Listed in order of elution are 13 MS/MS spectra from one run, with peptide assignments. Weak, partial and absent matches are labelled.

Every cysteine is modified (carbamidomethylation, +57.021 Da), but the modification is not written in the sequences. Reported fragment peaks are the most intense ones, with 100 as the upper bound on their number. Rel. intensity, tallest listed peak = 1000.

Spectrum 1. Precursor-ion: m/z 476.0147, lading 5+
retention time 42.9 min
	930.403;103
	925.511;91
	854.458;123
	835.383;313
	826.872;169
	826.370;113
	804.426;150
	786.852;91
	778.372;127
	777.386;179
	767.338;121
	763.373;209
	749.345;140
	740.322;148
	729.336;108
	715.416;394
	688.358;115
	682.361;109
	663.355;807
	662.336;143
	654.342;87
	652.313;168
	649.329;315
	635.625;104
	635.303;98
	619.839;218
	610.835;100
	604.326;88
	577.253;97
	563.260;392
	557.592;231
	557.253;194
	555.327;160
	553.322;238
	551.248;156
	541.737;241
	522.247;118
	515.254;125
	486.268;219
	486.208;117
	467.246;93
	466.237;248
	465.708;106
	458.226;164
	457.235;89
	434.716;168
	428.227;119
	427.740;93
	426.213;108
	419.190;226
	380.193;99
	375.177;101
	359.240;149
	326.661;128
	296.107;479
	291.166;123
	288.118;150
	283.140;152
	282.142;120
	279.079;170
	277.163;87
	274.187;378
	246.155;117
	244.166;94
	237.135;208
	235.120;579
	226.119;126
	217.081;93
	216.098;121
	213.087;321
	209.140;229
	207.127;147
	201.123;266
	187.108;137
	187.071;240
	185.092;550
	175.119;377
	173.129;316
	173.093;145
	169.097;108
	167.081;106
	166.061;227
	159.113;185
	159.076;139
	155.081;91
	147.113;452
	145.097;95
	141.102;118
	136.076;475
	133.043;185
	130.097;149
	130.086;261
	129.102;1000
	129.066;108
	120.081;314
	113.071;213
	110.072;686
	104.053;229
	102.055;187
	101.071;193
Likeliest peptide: DPAGMPHPDGNKDLYDHSHGSK isolated at M+1
ID confidence: 0.99
Modifications: none | Elemental formula: C100H147N31O35S | Matched intensity: 34% | Backbone bonds with an ion: 14 of 21
Identified fragments: 104.053: imm M, 110.072: imm H, 129.102: y1-H2O, 130.086: y1-NH3, 136.076: imm Y, 147.113: y1, 185.092: a2, 213.087: b2, 226.119: internal PAG, 291.166: y3, 326.661: y6²⁺, 375.177: y7-H2O²⁺, 419.190: y19⁵⁺, 428.227: y4, 465.708: y8²⁺, 515.254: y5, 522.247: y9²⁺, 557.253: y15³⁺, 557.592: y15³⁺+i, 635.303: y17³⁺, 652.313: y6, 729.336: y13²⁺, 749.345: y7-H2O, 767.338: y7, 786.852: y14²⁺, 826.370: y15-H2O²⁺, 826.872: y15-NH3²⁺, 835.383: y15²⁺, 930.403: y8

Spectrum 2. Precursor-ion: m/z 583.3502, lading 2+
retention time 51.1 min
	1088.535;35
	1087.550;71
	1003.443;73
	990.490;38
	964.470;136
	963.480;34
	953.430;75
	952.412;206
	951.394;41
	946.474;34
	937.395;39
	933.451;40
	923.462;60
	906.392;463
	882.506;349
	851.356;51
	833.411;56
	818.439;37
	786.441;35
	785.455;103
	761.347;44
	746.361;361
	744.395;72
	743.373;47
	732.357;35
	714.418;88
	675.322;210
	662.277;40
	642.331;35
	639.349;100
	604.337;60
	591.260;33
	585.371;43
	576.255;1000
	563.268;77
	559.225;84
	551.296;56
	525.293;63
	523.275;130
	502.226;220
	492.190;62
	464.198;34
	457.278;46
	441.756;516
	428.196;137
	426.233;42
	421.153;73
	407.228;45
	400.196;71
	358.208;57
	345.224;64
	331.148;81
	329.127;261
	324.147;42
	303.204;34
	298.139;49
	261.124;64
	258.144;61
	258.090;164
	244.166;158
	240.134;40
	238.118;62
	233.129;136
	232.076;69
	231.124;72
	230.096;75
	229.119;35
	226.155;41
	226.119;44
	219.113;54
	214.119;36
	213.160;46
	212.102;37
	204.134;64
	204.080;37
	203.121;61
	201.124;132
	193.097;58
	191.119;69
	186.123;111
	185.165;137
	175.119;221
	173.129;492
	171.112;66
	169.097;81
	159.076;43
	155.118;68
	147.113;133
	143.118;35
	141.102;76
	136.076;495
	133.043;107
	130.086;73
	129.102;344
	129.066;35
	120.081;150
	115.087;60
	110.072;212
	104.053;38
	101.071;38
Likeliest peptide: no peptide assigned

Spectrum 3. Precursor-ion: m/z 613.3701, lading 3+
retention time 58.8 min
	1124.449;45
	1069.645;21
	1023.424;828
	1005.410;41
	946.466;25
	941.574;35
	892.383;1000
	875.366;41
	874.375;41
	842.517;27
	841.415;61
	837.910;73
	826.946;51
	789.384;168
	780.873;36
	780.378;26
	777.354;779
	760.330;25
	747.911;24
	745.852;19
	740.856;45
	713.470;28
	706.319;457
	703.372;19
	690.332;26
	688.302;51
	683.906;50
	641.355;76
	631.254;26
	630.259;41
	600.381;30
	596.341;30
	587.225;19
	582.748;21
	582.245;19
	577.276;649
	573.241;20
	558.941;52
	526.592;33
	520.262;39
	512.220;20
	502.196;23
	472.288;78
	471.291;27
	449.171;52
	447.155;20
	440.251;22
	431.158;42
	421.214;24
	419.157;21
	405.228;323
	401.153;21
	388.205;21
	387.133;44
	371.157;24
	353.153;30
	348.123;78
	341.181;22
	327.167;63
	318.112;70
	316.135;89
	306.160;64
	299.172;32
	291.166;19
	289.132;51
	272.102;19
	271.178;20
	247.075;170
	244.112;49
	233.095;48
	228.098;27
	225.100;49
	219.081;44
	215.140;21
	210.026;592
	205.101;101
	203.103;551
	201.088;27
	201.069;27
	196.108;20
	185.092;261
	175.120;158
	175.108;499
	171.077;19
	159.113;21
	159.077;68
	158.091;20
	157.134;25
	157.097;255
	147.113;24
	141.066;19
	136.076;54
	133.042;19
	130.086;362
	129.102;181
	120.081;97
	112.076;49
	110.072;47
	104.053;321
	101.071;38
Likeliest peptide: KKVDPSLQVEIKPSIR isolated at M+1
ID confidence: 0.85
Modifications: none | Elemental formula: C82H145N23O24 | Matched intensity: 7% | Backbone bonds with an ion: 9 of 15
Identified fragments: 101.071: imm Q, 129.102: b2²⁺, 158.091: y1-NH3, 175.120: y1, 271.178: y2-NH3, 440.251: b8-NH3²⁺, 471.291: b4, 472.288: y4, 600.381: y5, 683.906: y12²⁺, 713.470: y6, 842.517: y7, 941.574: y8, 1069.645: y9

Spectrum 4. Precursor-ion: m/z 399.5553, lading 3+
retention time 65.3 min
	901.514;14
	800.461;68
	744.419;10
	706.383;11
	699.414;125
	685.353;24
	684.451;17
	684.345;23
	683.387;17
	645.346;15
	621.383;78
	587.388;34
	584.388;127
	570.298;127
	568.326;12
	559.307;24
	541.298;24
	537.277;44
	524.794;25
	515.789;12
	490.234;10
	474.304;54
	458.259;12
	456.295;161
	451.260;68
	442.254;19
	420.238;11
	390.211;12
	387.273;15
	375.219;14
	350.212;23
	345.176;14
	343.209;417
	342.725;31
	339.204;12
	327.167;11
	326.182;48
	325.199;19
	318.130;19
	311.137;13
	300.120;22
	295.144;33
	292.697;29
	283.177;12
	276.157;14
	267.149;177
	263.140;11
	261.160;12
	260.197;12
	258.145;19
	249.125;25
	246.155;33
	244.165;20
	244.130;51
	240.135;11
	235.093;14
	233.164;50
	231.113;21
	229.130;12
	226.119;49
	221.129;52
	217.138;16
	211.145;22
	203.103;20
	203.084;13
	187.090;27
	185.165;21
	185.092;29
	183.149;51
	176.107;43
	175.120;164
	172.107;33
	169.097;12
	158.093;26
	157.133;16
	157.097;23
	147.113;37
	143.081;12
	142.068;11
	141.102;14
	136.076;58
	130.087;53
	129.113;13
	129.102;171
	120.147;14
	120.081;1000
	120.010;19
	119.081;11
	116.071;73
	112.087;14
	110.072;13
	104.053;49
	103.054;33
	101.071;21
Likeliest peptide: FFTTDKLPAR isolated at M+1
ID confidence: 0.99
Modifications: none | Elemental formula: C56H86N14O15 | Matched intensity: 66% | Backbone bonds with an ion: 9 of 9
Identified fragments: 112.087: imm R-NH3, 120.081: imm F, 129.113: imm R, 141.102: internal PA-CO, 158.093: y1-NH3, 169.097: internal PA, 172.107: y3²⁺, 175.120: y1, 183.149: internal LP-CO, 185.092: internal TT-H2O, 203.103: internal TT, 211.145: internal LP, 221.129: internal FT-CO, 229.130: y2-NH3, 231.113: internal FT-H2O, 244.130: internal DK, 246.155: y2, 249.125: internal FT, 267.149: a2, 292.697: y5²⁺, 295.144: b2, 300.120: internal TTD-H2O, 318.130: internal TTD, 325.199: y3-H2O, 326.182: y3-NH3, 327.167: internal TDK-H2O, 343.209: y3, 345.176: internal TDK, 350.212: y6²⁺, 442.254: y8-H2O²⁺, 451.260: y8²⁺, 456.295: y4, 458.259: internal TDKL, 515.789: y9-H2O²⁺, 524.794: y9²⁺, 584.388: y5, 699.414: y6, 800.461: y7, 901.514: y8

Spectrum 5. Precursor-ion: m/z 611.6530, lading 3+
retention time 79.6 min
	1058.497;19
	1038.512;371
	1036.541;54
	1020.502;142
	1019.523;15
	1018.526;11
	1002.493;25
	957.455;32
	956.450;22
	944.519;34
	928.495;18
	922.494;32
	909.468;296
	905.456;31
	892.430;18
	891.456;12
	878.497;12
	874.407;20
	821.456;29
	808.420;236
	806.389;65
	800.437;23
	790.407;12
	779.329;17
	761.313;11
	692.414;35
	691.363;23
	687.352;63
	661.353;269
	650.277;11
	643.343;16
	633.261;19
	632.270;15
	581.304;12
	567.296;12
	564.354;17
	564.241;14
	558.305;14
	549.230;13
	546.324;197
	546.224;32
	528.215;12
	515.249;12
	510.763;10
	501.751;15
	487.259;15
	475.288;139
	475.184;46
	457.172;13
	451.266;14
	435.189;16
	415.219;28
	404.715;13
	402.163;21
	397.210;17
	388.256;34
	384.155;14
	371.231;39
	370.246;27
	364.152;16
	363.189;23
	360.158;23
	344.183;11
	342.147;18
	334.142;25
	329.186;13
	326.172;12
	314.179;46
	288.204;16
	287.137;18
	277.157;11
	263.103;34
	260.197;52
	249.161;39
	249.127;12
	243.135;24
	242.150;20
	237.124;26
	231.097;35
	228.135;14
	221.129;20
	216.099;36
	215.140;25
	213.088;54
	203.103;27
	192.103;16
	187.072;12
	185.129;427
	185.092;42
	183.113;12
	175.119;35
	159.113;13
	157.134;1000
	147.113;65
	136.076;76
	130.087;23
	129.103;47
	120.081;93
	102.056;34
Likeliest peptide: KANIMEIQVN(deam)GGTISEK
ID confidence: 0.55
Identified fragments: 102.056: imm E, 129.103: y1-H2O, 130.087: y1-NH3, 147.113: y1, 183.113: b2-NH3, 314.179: b3, 344.183: b6²⁺, 363.189: y3, 558.305: b5, 687.352: b6, 691.363: y7, 800.437: b7, 806.389: y8, 905.456: y9, 928.495: b8

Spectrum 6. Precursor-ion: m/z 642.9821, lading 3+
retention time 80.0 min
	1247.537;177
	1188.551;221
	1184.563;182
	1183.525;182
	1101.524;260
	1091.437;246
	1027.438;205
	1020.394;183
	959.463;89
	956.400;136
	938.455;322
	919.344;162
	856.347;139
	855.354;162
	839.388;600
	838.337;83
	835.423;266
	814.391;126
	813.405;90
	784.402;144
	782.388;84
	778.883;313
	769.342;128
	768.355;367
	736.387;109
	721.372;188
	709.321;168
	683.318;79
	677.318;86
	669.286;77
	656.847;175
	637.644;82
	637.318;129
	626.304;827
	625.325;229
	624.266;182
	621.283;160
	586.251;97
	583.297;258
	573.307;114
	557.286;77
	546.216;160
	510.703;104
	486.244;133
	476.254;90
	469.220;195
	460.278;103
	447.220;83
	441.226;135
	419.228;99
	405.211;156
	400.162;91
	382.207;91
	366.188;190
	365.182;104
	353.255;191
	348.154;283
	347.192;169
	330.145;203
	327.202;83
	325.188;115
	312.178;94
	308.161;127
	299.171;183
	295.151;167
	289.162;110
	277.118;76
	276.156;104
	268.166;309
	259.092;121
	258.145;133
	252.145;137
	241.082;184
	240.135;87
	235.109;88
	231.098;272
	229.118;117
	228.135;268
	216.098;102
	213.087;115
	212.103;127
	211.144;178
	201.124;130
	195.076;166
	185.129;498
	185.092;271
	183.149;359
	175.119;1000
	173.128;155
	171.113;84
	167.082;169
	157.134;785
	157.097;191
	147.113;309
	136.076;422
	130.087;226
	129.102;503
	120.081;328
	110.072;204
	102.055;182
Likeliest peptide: ALNPLGIGVATGEM(ox)CHNR isolated at M+1
ID confidence: 0.99
Modifications: oxidation on M14 | Elemental formula: C79H132N26O26S2 | Matched intensity: 32% | Backbone bonds with an ion: 10 of 17
Identified fragments: 102.055: imm E, 110.072: imm H, 157.134: a2, 175.119: y1, 185.129: b2, 228.135: internal GIG, 268.166: internal PLG, 289.162: y2, 299.171: b3, 325.188: internal LNP, 327.202: internal GIGV, 382.207: internal NPLG, 510.703: y8²⁺, 546.216: y9²⁺, 586.251: y4, 624.266: y11²⁺, 669.286: y5-CH4SO, 677.318: y13-CH4SO²⁺, 709.321: y13²⁺, 782.388: y15-CH4SO²⁺, 814.391: y15²⁺, 855.354: y7-CH4SO, 919.344: y7, 956.400: y8-CH4SO, 1020.394: y8, 1027.438: y9-CH4SO, 1091.437: y9, 1183.525: y11-CH4SO, 1247.537: y11

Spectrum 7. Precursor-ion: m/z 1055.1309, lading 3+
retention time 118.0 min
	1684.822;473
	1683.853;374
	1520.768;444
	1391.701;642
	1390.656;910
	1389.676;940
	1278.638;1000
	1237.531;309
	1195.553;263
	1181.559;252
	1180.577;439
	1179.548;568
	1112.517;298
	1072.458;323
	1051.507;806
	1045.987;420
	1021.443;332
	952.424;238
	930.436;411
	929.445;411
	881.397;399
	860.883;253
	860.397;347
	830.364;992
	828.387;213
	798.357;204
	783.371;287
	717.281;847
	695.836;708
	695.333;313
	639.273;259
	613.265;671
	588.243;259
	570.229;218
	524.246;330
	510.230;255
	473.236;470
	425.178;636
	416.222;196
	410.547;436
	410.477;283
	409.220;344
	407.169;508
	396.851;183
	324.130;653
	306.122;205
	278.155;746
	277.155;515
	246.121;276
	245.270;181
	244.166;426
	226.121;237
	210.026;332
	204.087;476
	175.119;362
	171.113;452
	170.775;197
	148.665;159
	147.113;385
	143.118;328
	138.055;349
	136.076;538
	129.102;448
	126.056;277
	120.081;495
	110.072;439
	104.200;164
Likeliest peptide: VANGGQYGSWTTDEFCPPHQFAVGYDMK isolated at M+1
ID confidence: 0.85
Modifications: only the fixed ones | Elemental formula: C141H196N36O44S2 | Matched intensity: 25% | Backbone bonds with an ion: 9 of 27
Identified fragments: 110.072: imm H, 120.081: imm F, 129.102: y1-H2O, 136.076: imm Y, 143.118: a2, 147.113: y1, 171.113: b2, 278.155: y2, 510.230: b6-NH3, 613.265: y5, 695.333: y12²⁺, 695.836: y12²⁺+i, 783.371: y7, 930.436: y8, 1021.443: y17²⁺, 1195.553: y10

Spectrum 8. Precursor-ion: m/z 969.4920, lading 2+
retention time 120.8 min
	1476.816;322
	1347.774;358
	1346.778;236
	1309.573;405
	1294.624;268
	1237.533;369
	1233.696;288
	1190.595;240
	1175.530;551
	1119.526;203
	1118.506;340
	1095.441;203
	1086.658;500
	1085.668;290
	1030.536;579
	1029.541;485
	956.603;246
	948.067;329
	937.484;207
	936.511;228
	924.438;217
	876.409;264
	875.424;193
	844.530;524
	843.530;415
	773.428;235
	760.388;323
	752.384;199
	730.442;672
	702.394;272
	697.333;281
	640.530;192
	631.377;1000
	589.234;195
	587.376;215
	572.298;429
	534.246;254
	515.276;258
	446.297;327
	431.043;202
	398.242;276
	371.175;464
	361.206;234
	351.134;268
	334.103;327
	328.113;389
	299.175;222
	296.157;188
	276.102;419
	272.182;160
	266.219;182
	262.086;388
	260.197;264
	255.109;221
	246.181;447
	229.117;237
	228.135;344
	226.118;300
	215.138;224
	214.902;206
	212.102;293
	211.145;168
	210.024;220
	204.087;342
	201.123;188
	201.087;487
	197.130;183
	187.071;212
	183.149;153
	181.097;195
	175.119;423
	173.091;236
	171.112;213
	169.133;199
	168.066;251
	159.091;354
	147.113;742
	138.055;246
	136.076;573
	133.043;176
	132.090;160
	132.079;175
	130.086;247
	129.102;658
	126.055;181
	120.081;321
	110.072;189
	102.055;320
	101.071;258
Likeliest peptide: GEM(ox)QENFEIIVGQSVLK isolated at M+1
ID confidence: 0.98
Modifications: oxidation on M3 | Elemental formula: C84H137N21O29S | Matched intensity: 27% | Backbone bonds with an ion: 11 of 16
Identified fragments: 101.071: imm Q, 102.055: imm E, 120.081: imm F, 129.102: y1-H2O, 130.086: y1-NH3, 147.113: y1, 187.071: b2, 260.197: y2, 334.103: b3, 446.297: y4, 631.377: y6, 730.442: y7, 843.530: y8, 844.530: y8+i, 956.603: y9, 1085.668: y10, 1346.778: y12, 1347.774: y12+i

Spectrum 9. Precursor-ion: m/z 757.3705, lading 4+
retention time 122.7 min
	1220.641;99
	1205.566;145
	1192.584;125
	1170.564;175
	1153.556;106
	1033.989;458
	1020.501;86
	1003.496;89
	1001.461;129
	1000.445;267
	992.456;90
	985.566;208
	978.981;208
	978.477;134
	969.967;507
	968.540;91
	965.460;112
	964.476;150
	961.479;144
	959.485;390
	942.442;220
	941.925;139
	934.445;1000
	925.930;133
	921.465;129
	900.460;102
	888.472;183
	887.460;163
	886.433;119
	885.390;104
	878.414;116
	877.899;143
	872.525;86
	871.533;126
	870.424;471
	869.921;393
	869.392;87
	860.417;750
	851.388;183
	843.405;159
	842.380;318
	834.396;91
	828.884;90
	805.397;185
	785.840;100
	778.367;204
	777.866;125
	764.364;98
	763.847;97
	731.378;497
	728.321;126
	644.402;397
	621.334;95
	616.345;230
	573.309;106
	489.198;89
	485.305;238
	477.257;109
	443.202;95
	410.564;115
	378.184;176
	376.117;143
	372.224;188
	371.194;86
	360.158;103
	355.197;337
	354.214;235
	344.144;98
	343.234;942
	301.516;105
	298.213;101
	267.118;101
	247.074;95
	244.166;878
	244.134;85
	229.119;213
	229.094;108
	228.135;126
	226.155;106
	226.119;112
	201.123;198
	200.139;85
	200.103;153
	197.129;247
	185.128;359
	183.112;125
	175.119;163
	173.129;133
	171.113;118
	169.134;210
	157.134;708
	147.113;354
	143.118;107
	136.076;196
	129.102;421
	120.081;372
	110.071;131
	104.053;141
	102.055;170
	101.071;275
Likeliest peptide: AILDAHDDIIDRNFEEAQVEDMIQPK isolated at M+1
ID confidence: 0.99
Modifications: none | Elemental formula: C130H205N35O46S | Matched intensity: 58% | Backbone bonds with an ion: 18 of 25
Identified fragments: 101.071: imm Q, 102.055: imm E, 104.053: imm M, 110.071: imm H, 120.081: imm F, 129.102: y1-H2O, 147.113: y1, 157.134: a2, 185.128: b2, 200.103: internal AQ, 200.139: internal QV-CO, 201.123: internal LD-CO, 226.119: internal QP, 226.155: y2-H2O, 228.135: internal QV, 229.119: internal LD, 244.166: y2, 247.074: internal DM, 298.213: b3, 344.144: internal DDI, 354.214: y3-H2O, 355.197: y3-NH3, 360.158: internal DMI, 372.224: y3, 376.117: internal EDM, 485.305: y4, 489.198: internal EDMI, 616.345: y5, 621.334: b6, 731.378: y6, 805.397: b14²⁺, 851.388: b8, 860.417: y7, 869.921: b15²⁺, 870.424: b15²⁺+i, 925.930: b16-NH3²⁺, 934.445: b16²⁺, 959.485: y8, 964.476: b9, 969.967: b17²⁺, 1033.989: b18²⁺, 1192.584: b11, 1205.566: b21²⁺

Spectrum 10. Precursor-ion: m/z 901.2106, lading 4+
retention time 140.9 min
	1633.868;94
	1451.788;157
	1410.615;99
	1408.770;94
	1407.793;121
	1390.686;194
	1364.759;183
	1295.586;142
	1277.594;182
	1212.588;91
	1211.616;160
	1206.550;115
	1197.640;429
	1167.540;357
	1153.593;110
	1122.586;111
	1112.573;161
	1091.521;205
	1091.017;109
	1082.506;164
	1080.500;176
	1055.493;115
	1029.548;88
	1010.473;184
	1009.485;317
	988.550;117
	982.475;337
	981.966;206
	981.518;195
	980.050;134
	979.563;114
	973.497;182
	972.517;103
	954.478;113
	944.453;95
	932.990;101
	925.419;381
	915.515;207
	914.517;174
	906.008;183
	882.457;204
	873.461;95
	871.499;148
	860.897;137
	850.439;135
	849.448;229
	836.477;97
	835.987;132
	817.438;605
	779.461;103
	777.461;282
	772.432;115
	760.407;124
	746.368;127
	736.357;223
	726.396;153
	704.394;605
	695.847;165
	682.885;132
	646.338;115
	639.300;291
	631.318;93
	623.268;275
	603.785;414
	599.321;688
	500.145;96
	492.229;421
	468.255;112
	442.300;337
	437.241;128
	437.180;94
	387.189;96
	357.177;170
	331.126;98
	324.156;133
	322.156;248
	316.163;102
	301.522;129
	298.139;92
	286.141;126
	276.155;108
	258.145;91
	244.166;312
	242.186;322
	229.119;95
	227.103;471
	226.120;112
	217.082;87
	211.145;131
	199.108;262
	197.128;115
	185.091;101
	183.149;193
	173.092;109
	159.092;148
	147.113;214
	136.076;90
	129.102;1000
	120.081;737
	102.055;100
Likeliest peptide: LKPAFIKPFGTITAANASFLTDGASACLLMSEEK isolated at M+2
ID confidence: 0.60
Not ruled out: LKPAFIKPFGTITAAN(deam)ASFLTDGASACLLMSEEK isolated at M+1 0.30
The 1 Da shift has two readings: isotope or deamidation.
Identified fragments for the leading candidate: 102.055: imm E, 120.081: imm F, 129.102: y1-H2O, 147.113: y1, 197.128: b4-NH3²⁺, 242.186: b2, 258.145: y2-H2O, 276.155: y2, 316.163: internal PAF, 331.126: internal DGAS, 387.189: y3-H2O, 492.229: y4, 623.268: y5, 639.300: y12-H2O²⁺, 736.357: y6, 835.987: b16²⁺, 849.448: y7, 871.499: b17²⁺, 906.008: b18-H2O²⁺, 979.563: b19-H2O²⁺, 980.050: b19-NH3²⁺, 988.550: b19²⁺, 1009.485: y8, 1080.500: y9, 1167.540: y10, 1277.594: y12-H2O, 1295.586: y12, 1410.615: y13

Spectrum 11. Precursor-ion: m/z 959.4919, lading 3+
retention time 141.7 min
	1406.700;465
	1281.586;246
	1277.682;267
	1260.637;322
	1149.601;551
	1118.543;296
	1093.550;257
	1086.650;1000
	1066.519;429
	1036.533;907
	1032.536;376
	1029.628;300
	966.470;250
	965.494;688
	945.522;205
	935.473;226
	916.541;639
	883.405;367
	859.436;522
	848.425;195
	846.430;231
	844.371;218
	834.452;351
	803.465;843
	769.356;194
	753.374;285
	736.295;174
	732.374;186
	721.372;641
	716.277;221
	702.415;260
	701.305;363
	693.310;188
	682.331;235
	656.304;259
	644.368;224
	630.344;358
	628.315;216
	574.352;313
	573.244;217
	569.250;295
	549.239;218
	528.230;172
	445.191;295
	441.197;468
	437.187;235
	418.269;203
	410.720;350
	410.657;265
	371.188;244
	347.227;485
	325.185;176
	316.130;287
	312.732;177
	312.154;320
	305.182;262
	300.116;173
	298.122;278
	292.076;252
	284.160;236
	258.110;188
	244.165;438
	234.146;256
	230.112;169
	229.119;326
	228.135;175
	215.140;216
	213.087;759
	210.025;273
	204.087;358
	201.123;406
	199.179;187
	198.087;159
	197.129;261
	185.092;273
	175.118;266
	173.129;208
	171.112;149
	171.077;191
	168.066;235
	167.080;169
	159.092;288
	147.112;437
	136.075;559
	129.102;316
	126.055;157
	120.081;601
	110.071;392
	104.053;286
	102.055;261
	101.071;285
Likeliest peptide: SDLEQQSIDTANTSEAVGLITQVQSLK isolated at M+1
ID confidence: 0.85
Modifications: none | Elemental formula: C120H203N33O48 | Matched intensity: 22% | Backbone bonds with an ion: 11 of 26
Identified fragments: 101.071: imm Q, 102.055: imm E, 129.102: y1-H2O, 147.112: y1, 347.227: y3, 445.191: b4, 573.244: b5, 574.352: y5, 701.305: b6, 702.415: y6, 803.465: y7, 883.405: b8-H2O, 916.541: y8, 1029.628: y9, 1086.650: y10

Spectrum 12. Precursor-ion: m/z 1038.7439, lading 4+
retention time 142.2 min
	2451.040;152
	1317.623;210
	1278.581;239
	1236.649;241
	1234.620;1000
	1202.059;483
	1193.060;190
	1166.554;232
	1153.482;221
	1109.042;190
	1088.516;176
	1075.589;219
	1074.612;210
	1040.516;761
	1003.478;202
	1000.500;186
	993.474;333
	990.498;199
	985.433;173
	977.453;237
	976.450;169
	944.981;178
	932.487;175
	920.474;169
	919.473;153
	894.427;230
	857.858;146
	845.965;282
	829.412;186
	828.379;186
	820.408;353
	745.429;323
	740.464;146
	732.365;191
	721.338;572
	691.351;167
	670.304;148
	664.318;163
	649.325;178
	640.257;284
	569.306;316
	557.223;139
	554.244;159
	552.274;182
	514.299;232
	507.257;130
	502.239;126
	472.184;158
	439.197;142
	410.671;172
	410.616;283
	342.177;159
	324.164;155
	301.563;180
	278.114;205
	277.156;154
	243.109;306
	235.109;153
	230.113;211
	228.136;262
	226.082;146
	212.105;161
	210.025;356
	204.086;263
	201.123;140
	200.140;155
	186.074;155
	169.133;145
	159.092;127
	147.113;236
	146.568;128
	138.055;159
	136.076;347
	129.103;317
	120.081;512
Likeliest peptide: ANGVNIYNFPTDDQTVADTNNVMNGHLPFAVVGSSDEVK isolated at M+2
ID confidence: 0.75
Not ruled out: ANGVNIYNFPTDDQTVADTNNVMN(deam)GHLPFAVVGSSDEVK isolated at M+1 0.10
The 1 Da shift has two readings: isotope or deamidation.
Identified fragments for the leading candidate: 120.081: imm F, 129.103: y1-H2O, 136.076: imm Y, 147.113: y1, 226.082: b3-NH3, 243.109: b3, 324.164: b4-H2O, 342.177: b4, 439.197: b5-NH3, 514.299: internal PFAVV, 552.274: b6-NH3, 557.223: internal PTDDQ, 569.306: b6, 664.318: y6, 721.338: y7, 732.365: b7, 820.408: y8, 919.473: y9, 920.474: y9+i, 976.450: b9-NH3, 977.453: b9-NH3+i, 990.498: y10, 993.474: b9, 1000.500: y19²⁺, 1234.620: y12

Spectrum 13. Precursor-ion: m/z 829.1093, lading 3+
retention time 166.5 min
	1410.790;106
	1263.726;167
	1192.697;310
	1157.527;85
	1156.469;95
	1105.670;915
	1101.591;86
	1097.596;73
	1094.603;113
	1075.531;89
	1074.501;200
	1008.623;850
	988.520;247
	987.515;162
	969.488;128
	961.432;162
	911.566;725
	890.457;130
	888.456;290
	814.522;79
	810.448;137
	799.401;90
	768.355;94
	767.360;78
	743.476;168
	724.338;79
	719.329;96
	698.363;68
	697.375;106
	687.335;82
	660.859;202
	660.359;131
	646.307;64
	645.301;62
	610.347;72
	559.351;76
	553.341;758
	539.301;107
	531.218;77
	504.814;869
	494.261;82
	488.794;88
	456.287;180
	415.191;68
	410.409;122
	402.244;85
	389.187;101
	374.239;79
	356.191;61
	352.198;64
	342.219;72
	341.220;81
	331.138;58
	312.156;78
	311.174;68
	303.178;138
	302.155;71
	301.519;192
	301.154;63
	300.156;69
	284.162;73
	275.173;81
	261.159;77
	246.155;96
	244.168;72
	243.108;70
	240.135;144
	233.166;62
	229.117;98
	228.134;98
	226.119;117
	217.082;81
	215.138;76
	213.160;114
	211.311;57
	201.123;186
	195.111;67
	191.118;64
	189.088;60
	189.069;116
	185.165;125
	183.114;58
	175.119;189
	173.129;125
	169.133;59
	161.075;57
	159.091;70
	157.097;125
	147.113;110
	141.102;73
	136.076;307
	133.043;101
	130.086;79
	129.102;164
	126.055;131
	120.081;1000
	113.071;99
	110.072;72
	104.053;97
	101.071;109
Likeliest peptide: GMLSCAVAGNIFASPPPAAILTGLR isolated at M+1
ID confidence: 0.99
Modifications: only the fixed ones | Elemental formula: C110H182N30O31S2 | Matched intensity: 55% | Backbone bonds with an ion: 15 of 24
Identified fragments: 104.053: imm M, 120.081: imm F, 133.043: imm C(cam), 161.075: a2, 173.129: internal LS-CO, 175.119: y1, 183.114: internal LS-H2O, 189.069: b2, 195.111: internal PP, 201.123: internal LS, 215.138: internal LT, 228.134: internal NI, 233.166: internal IF-CO, 240.135: internal PAA, 243.108: internal AGN, 261.159: internal IF, 302.155: b3, 356.191: internal AGNI, 389.187: b4, 456.287: y9²⁺, 504.814: y10²⁺, 553.341: y11²⁺, 559.351: y5, 719.329: b7, 743.476: y7, 814.522: y8, 911.566: y9, 961.432: b10, 1008.623: y10, 1074.501: b11, 1105.670: y11, 1192.697: y12, 1263.726: y13, 1410.790: y14

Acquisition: The biological source of the sample is Dreissena rostriformis bugensis. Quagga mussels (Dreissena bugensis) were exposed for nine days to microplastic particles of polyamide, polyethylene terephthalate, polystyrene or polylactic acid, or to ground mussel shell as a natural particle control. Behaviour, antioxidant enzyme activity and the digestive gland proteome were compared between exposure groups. Digestive gland lysed in urea/thiourea/CHAPS buffer, sonicated, reduced, alkylated and trypsin-digested in solution; nano-LC on PepMap C18 (50 cm) with 170 min gradient; Q Exactive HF-X data-dependent acquisition, top 15. Sample conditions: material: digestive gland. Digestion enzyme: trypsin. MS used: Q Exactive HF-X.